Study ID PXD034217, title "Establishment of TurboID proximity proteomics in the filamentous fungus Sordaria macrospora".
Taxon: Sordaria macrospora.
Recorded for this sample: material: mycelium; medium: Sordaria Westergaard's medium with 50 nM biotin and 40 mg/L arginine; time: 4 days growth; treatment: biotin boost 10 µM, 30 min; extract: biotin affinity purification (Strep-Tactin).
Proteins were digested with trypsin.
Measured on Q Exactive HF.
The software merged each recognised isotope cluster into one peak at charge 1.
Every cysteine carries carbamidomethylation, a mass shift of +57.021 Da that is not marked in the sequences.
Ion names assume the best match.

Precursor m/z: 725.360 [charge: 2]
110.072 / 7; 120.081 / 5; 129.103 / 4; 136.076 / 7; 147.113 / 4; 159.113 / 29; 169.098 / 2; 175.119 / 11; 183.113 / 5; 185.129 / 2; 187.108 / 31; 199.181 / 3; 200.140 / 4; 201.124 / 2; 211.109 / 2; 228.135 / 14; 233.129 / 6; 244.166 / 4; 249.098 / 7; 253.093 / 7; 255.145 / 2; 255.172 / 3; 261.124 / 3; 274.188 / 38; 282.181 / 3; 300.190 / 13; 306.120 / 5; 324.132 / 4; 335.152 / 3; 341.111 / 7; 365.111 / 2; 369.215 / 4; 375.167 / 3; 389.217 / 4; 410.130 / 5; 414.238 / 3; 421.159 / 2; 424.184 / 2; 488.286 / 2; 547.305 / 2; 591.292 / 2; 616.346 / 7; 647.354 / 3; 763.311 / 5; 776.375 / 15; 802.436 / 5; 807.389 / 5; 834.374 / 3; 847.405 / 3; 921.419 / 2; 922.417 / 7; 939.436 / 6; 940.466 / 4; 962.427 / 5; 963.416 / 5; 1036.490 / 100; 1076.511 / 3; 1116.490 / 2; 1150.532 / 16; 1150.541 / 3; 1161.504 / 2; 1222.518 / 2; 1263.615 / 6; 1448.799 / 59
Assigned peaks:
y1: 175.119
y2: 274.188
y3: 389.217
y4: 488.286
y5: 616.346
y6: 776.375
y7: 939.436
y8: 1036.490
y9: 1150.532
y10: 1263.615
b2: 187.108
b3: 300.190
b4: 414.238
b7: 834.374
b8: 962.427
y7-H2O: 921.419
y7-NH3: 922.417
b2-H2O: 169.098
b3-H2O: 282.181
a2: 159.113
int LN-CO: 200.140
int LN: 228.135
int PY-CO: 233.129
int PY: 261.124
int NPY: 375.167
int PYCQVD: 763.311
imm Y: 136.076
Peptide: SVLNPYCQVDVR
Reliability: 99%
Mods: only the fixed ones | Elemental formula: C62H100N18O20S | Matched intensity: 64% | Bond coverage: 10 of 11 | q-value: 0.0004 | Species: Sordaria macrospora